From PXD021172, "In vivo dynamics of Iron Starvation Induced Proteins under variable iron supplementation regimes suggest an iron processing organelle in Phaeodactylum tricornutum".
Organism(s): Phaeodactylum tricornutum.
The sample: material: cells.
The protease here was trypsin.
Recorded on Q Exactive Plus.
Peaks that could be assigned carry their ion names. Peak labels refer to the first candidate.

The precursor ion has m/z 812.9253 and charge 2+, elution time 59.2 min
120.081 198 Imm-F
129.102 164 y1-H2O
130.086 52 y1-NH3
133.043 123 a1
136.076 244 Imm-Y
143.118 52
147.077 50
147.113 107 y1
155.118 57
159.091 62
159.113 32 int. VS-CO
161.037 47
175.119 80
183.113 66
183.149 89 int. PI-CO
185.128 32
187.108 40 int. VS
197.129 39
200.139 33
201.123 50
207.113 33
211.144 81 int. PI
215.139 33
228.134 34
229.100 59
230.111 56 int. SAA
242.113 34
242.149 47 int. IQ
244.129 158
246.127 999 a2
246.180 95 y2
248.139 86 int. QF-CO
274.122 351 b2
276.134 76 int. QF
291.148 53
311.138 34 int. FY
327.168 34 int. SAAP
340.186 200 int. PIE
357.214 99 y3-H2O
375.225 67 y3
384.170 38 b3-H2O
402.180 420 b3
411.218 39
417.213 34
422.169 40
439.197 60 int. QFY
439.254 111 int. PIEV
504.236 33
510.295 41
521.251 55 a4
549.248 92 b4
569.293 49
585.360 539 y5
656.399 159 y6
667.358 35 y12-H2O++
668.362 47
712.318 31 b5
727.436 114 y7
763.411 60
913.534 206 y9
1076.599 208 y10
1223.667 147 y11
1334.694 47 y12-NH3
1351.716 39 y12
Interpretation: C(cam)IQFYVSAAPIEVK (99%)
PTMs: carbamidomethylation on C1
Formula: C75H117N17O21S
Calculated mass: 1623.8331 Da
Error: +1.8 ppm
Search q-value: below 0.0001
Protein match: Long-chain acyl-CoA synthetase 4 (U5TS58)
Residues: 386-399
Protein's organism: Phaeodactylum tricornutum
Neutral mass: 1623.836 Da